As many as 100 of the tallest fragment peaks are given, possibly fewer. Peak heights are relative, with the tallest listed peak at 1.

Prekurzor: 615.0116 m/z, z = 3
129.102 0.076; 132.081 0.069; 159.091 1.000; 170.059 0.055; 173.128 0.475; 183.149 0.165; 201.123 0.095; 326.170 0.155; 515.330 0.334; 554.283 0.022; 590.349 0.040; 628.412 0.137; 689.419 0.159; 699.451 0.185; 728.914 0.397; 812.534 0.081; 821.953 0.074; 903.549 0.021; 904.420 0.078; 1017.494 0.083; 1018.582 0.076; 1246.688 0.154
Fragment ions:
590.349,y(5)
689.419,y(6) +V
903.549,y(8) +TI
1018.582,y(9) +D
1246.688,y(11) +DL
728.914,y(13)²⁺ +PL
821.953,y(14)²⁺ +W
201.123,b(2) +SL
129.102,y(1)-H2O
173.128,a(2)
326.170,int. PLD
554.283,int. PLDLD
159.091,Imm-W
Sequence: SLWPLDLDTIVESVKK
Certainty: 90%
PTMs: none; Molecular formula: C85H139N19O26; Calculated monoisotopic mass: 1842.0139 Da; Backbone bonds with an ion: 7 of 15; Neutral mass: 1842.013 Da; Stretches of unproven order: S1-L2, P4-L5, D6-L7, T9-I10, E12-K16

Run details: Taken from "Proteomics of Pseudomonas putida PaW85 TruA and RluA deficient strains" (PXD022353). The sample material stems from Pseudomonas putida KT2440. Experimental condition: strain: PaW85 (KT2440 isogenic); material: whole cells; genotype: rluA deletion; medium: M9 glucose + casamino acids; time: mid-log phase. Proteolysis: trypsin. The instrument was LTQ Orbitrap XL.